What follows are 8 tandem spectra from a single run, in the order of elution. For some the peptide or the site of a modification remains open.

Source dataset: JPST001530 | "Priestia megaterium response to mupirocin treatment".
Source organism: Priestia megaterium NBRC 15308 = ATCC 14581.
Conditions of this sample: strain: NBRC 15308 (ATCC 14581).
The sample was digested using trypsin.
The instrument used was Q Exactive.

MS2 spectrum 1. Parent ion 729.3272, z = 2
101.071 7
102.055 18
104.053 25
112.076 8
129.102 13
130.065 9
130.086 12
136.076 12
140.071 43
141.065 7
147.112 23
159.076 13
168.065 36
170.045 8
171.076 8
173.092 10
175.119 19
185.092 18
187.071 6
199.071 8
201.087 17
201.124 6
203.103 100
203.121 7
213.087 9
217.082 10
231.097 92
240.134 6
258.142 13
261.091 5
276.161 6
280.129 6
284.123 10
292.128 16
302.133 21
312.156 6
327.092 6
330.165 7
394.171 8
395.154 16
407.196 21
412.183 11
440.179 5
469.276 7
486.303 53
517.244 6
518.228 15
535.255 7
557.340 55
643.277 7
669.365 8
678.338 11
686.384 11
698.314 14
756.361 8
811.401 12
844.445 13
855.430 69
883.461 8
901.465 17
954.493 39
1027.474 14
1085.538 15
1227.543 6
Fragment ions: 101.071 = imm. Q; 102.055 = imm. E; 104.053 = imm. M; 129.102 = y1-H2O; 130.086 = y1-NH3; 136.076 = imm. Y; 147.112 = y1; 203.103 = a2; 213.087 = b2-H2O; 231.097 = b2; 258.142 = y2-H2O; 284.123 = b3-H2O; 302.133 = b3; 312.156 = internal SEL-H2O; 330.165 = internal SEL; 407.196 = y3; 517.244 = y4-H2O; 518.228 = y4-NH3; 535.255 = y4; 698.314 = y5; 811.401 = y6; 1027.474 = y8; 1227.543 = y10
Candidate: TEAESELYQMEK (confidence 99%)
Likely co-fragmented peptide: VIQRGDADVMVTGGTEAPITR (3+), giving 175.119 = y1; 486.303 = y4; 557.340 = y5; 669.365 = b6; 686.384 = y6; 844.445 = y8; 855.430 = b8; 901.465 = y9; 954.493 = b9; 1085.538 = b10

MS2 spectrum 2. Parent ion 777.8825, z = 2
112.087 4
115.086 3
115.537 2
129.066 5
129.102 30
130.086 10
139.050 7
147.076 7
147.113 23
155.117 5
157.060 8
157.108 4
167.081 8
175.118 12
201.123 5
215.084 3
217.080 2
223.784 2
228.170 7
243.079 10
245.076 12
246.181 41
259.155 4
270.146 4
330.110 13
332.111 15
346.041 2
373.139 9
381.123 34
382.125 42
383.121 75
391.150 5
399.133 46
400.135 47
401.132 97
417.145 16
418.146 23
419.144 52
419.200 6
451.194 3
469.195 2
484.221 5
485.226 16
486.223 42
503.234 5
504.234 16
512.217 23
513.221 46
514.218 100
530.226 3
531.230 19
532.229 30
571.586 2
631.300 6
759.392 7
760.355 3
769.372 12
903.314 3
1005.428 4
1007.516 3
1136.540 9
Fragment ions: 112.087 = imm. R-NH3; 157.108 = y1-H2O; 175.118 = y1; 419.200 = b3; 512.217 = b9 2+; 530.226 = b4-H2O; 531.230 = b4-NH3; 769.372 = prec-NH3 2+; 1005.428 = b9-H2O; 1007.516 = y9; 1136.540 = b10
Candidate: RFDESTGETILMR (confidence 90%)

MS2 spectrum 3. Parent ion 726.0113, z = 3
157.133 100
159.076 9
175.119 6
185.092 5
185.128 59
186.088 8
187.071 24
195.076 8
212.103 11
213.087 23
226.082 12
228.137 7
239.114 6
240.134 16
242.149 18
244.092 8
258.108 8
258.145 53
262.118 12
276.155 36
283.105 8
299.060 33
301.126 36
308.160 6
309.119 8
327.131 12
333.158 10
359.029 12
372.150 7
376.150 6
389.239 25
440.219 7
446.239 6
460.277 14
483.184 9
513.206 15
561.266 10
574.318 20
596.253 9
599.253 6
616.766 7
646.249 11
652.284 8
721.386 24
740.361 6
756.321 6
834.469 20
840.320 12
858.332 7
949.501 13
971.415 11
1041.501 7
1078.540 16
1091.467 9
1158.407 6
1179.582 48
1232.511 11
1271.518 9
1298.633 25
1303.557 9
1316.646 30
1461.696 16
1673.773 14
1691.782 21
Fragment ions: 157.133 = a2; 159.076 = internal GE-CO; 185.092 = internal PD-CO; 185.128 = b2; 186.088 = internal NA; 187.071 = internal GE; 212.103 = internal NP; 213.087 = internal PD; 226.082 = internal EN-H2O; 239.114 = internal HT; 242.149 = b3; 244.092 = internal EN; 258.108 = internal AGE; 258.145 = y2-H2O; 262.118 = internal FN; 276.155 = y2; 327.131 = internal NPD; 333.158 = internal FNA; 372.150 = internal AGEN; 376.150 = internal PDY; 389.239 = y3; 446.239 = internal LFNA; 460.277 = y4; 483.184 = internal HTED; 513.206 = internal PDYH; 574.318 = y5; 721.386 = y6; 740.361 = y12 2+; 834.469 = y7; 949.501 = y8; 1078.540 = y9; 1179.582 = y10; 1298.633 = y11-H2O; 1316.646 = y11; 1461.696 = y12-H2O; 1673.773 = y14-H2O; 1691.782 = y14
Candidate: LAGENPDYHTEDLFNAIEK (confidence 50%); else IAGENPDYHTEDLFNAIEK (confidence 50%)
I/L variants: identical fragment masses.

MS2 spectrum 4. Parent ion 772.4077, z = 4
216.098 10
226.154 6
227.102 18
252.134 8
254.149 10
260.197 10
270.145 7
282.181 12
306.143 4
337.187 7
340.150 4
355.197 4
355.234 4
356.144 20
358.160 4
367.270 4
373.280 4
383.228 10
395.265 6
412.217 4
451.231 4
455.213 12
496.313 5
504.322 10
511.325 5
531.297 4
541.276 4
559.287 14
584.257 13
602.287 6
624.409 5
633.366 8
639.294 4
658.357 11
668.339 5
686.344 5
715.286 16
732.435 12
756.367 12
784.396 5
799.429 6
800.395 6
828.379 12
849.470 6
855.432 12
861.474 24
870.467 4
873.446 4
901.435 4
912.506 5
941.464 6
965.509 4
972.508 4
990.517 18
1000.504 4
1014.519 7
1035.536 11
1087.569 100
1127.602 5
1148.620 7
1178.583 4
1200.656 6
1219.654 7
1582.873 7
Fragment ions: 216.098 = b2; 226.154 = internal KP; 227.102 = internal PE; 252.134 = internal PTA-H2O; 254.149 = internal PGV; 260.197 = y2; 270.145 = internal PTA; 306.143 = internal TGF; 340.150 = internal EEV-H2O; 355.197 = internal TPGV; 356.144 = internal PEE; 358.160 = internal EEV; 373.280 = y3; 383.228 = internal PTAL; 395.265 = internal ALLP; 412.217 = internal PGVTG; 451.231 = b5-H2O; 455.213 = internal PEEV; 496.313 = internal PTALL; 504.322 = y4; 559.287 = internal PGVTGF; 584.257 = internal PEEVE; 633.366 = y5; 732.435 = y6; 756.367 = b8-H2O; 855.432 = b9-H2O; 861.474 = y7; 873.446 = b9; 972.508 = y8-H2O; 990.517 = y8; 1087.569 = y9; 1200.656 = y10; 1582.873 = y14
Candidate: NTPGVTGFVGSAGSGSKPTALLPEEVEMILK (confidence 90%)

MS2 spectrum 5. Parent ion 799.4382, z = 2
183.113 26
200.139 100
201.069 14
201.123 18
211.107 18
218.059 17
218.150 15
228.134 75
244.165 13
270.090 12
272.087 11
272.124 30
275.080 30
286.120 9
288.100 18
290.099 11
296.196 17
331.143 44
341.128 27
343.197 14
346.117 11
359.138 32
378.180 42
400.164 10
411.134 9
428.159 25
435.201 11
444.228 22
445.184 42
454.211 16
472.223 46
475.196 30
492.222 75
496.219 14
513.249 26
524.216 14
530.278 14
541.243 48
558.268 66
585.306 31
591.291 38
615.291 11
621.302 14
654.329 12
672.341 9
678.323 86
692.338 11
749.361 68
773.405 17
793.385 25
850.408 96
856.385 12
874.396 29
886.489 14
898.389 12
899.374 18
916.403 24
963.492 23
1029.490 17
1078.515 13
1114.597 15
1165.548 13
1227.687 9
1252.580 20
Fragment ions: 244.165 = y2; 272.124 = b3; 773.405 = y7; 886.489 = y8; 1114.597 = y10; 1227.687 = y11
Candidate: VGDVIDIIGLTEEPK (confidence 90%)

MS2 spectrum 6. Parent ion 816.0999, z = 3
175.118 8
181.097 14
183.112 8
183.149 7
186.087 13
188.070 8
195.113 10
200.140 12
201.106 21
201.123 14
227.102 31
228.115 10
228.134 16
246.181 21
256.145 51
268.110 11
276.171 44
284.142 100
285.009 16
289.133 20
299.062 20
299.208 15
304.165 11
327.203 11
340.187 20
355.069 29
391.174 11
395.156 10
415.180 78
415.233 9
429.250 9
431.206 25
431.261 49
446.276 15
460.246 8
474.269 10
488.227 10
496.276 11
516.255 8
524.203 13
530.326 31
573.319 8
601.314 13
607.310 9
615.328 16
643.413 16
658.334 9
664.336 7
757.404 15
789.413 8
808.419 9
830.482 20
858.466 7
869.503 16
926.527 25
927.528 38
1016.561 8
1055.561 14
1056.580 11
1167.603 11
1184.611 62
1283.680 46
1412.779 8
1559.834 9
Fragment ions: 201.106 = a2; 228.134 = internal GLG; 246.181 = y2; 299.208 = y3-H2O; 304.165 = internal GVF; 327.203 = internal LVN; 340.187 = internal PEL; 391.174 = internal WFG; 415.180 = b3; 431.206 = internal PWF; 431.261 = y4; 488.227 = internal PWFG; 530.326 = y5; 601.314 = internal PWFGL; 643.413 = y6; 658.334 = internal PWFGLG; 869.503 = y8; 926.527 = y9; 1016.561 = y19 2+; 1055.561 = y10; 1184.611 = y11; 1283.680 = y12
Candidate: MPWFGLGVFKVEEGPELVNAVK (confidence 90%)

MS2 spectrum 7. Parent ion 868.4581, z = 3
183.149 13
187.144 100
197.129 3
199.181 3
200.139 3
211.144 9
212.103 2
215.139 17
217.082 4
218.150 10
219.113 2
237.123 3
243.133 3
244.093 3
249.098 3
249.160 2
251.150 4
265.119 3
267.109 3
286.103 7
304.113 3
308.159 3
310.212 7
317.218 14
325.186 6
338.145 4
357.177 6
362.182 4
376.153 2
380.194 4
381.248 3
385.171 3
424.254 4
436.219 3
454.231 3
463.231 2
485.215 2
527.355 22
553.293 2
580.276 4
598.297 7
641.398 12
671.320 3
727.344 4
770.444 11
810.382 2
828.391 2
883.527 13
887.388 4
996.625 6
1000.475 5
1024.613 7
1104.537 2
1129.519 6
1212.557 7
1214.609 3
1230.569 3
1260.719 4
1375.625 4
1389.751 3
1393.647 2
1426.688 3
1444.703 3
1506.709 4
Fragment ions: 183.149 = internal PI-CO; 187.144 = a2; 197.129 = b2-H2O; 200.139 = y2-H2O; 211.144 = internal PI; 212.103 = internal NP; 215.139 = b2; 217.082 = internal TD; 218.150 = y2; 219.113 = internal FA; 237.123 = internal TY-CO; 243.133 = internal LE; 244.093 = internal EN; 249.098 = internal EH-H2O; 251.150 = internal HL; 265.119 = internal TY; 267.109 = internal EH; 286.103 = internal TDS-H2O; 304.113 = internal TDS; 310.212 = internal PIV; 317.218 = y3; 325.186 = internal NPI; 338.145 = internal AEH; 357.177 = internal LEN; 362.182 = internal EHL-H2O; 380.194 = internal EHL; 381.248 = internal PIVA; 424.254 = internal NPIV; 454.231 = internal LENP; 485.215 = internal FAEH; 527.355 = y5; 641.398 = y6; 770.444 = y7; 883.527 = y8; 1214.609 = b11; 1260.719 = y11; 1389.751 = y12; 1426.688 = b13-H2O; 1444.703 = b13
Candidate: TITDSVFAEHLETYLLENPIVAK (confidence 99%)

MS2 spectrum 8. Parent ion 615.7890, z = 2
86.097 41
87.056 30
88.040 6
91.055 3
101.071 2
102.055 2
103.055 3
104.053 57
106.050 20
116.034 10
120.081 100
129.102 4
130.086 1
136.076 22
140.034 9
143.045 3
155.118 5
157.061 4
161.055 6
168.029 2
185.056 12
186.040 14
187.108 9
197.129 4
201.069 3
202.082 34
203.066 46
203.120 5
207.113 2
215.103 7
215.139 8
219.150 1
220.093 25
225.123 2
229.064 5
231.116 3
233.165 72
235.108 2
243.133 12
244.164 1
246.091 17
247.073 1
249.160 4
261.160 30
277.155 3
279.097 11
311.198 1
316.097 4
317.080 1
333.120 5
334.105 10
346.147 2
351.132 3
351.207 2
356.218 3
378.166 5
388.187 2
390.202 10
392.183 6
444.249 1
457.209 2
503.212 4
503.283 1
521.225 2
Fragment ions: 86.097 = imm. L/I; 87.056 = imm. N; 88.040 = y1-H2O; 102.055 = imm. E; 104.053 = imm. M; 106.050 = y1; 120.081 = imm. F; 136.076 = imm. Y; 187.108 = internal DV-CO; 202.082 = y2-H2O; 203.066 = y2-NH3; 203.120 = internal VM-CO; 215.103 = internal DV; 215.139 = internal LE-CO; 220.093 = y2; 225.123 = internal LE-H2O; 231.116 = internal VM; 233.165 = a2; 243.133 = internal LE; 246.091 = internal MN; 249.160 = internal LY-CO; 261.160 = b2; 277.155 = internal LY; 279.097 = internal YD; 333.120 = y3-H2O; 334.105 = y3-NH3; 351.132 = y3; 356.218 = internal LEL; 378.166 = internal YDV; 390.202 = b3; 392.183 = internal LYD; 503.283 = b4; 521.225 = internal ELYD
Candidate: FLELYDVMNS (confidence 99%)